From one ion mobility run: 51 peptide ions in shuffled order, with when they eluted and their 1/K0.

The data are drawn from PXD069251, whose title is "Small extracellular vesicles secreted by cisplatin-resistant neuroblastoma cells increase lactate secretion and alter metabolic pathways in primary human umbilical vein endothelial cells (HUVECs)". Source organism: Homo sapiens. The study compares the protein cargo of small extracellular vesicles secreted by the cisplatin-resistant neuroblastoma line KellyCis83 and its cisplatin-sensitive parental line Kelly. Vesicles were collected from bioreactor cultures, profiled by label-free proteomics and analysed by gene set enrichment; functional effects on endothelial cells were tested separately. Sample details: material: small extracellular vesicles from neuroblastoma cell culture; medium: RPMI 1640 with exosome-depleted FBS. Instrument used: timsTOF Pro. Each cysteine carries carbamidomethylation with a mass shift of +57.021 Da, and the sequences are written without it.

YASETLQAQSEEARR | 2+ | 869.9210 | 13.1 min | 1.097
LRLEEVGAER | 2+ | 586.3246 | 17.8 min | 0.903
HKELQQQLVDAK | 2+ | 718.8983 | 11.8 min | 1.023
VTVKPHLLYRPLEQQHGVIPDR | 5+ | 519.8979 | 24.8 min | 0.880
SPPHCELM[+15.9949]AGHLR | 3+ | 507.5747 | 11.5 min | 0.790
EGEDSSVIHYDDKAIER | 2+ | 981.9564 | 20.2 min | 1.146
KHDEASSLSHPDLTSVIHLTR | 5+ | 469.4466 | 29.1 min | 0.827
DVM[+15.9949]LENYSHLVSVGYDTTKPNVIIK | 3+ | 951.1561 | 40.4 min | 1.144
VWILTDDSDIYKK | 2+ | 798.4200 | 34.9 min | 1.078
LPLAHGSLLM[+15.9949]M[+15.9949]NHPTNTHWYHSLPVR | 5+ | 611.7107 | 28.5 min | 0.888
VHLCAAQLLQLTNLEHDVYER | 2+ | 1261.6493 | 44.9 min | 1.369
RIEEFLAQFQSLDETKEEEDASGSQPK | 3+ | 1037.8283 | 39.1 min | 1.043
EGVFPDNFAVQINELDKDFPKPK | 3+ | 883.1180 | 48.4 min | 1.021
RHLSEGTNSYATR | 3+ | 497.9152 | 8.0 min | 0.757
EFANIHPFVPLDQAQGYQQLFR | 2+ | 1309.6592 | 48.5 min | 1.303
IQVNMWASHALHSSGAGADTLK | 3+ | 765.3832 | 29.6 min | 0.956
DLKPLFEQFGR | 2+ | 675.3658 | 37.7 min | 0.958
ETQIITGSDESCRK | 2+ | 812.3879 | 11.7 min | 1.071
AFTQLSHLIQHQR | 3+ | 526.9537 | 24.4 min | 0.809
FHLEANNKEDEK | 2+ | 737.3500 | 10.2 min | 1.003
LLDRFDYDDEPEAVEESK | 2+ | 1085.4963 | 30.9 min | 1.174
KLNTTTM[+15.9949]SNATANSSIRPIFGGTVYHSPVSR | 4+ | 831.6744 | 27.0 min | 1.042
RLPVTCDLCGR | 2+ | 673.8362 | 19.4 min | 0.966
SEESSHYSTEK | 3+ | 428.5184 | 8.6 min | 0.747
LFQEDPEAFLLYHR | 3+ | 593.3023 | 42.7 min | 0.877
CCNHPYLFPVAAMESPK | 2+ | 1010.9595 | 29.7 min | 1.166
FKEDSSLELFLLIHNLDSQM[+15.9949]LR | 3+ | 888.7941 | 51.8 min | 1.107
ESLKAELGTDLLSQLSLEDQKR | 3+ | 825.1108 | 42.6 min | 1.032
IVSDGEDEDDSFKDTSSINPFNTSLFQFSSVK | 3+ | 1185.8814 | 51.7 min | 1.071
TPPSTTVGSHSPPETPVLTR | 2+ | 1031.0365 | 21.8 min | 1.223
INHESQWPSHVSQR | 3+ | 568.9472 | 11.1 min | 0.831
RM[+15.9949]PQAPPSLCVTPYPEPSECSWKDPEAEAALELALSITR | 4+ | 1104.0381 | 55.8 min | 1.039
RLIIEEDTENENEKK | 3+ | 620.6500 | 13.9 min | 0.893
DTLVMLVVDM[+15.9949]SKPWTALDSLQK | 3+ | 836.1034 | 55.7 min | 1.007
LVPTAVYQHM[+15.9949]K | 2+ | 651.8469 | 15.8 min | 0.994
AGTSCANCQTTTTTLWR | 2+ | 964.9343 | 24.2 min | 1.122
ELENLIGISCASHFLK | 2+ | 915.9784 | 43.3 min | 1.233
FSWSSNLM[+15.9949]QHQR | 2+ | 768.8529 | 21.5 min | 1.067
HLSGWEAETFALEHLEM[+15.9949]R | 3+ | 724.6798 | 39.6 min | 1.006
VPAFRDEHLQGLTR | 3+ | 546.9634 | 22.4 min | 0.831
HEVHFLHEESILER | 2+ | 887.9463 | 22.7 min | 1.121
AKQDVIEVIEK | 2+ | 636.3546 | 21.7 min | 0.938
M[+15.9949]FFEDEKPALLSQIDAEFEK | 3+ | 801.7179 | 47.6 min | 0.917
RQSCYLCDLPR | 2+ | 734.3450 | 22.3 min | 0.997
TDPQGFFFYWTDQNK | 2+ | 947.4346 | 50.4 min | 1.122
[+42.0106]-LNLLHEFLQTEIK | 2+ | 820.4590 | 56.8 min | 1.103
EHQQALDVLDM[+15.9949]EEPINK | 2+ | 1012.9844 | 29.3 min | 1.147
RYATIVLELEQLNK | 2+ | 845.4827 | 40.5 min | 1.121
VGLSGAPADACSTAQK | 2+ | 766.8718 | 17.2 min | 1.002
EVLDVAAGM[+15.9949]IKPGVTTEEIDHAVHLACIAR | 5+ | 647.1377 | 42.5 min | 0.948
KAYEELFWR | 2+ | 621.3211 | 30.1 min | 0.915